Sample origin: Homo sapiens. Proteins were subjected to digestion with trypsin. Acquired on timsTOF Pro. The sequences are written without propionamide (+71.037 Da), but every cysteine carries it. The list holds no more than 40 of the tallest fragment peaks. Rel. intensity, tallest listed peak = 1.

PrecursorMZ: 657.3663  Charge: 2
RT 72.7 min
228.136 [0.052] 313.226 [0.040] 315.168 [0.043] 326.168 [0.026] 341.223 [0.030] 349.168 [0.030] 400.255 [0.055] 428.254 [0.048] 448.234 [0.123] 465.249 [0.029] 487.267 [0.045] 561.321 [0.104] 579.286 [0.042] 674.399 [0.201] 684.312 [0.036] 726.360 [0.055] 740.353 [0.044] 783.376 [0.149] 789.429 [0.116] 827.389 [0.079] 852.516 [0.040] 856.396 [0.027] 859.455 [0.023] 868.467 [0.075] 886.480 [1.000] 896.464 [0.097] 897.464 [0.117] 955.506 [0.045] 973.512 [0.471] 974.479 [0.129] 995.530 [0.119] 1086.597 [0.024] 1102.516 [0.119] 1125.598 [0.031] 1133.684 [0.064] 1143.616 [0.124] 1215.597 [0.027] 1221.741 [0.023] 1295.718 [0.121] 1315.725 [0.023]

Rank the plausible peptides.
GLGLSPDLIVCR
Reliability: 99%

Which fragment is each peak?
228.136 is b3, 313.226 is a4, 341.223 is b4, 349.168 is y2, 400.255 is a5, 428.254 is b5, 448.234 is y3, 487.267 is y8^2+, 561.321 is y4, 674.399 is y5, 789.429 is y6, 868.467 is y7-18, 886.480 is y7, 955.506 is y8-18, 973.512 is y8, 1086.597 is y9, 1125.598 is y10-18, 1143.616 is y10

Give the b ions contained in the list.
b3, b4 and b5.

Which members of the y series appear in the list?
y2, y3, y4, y5, y6, y7, y8, y9 and y10.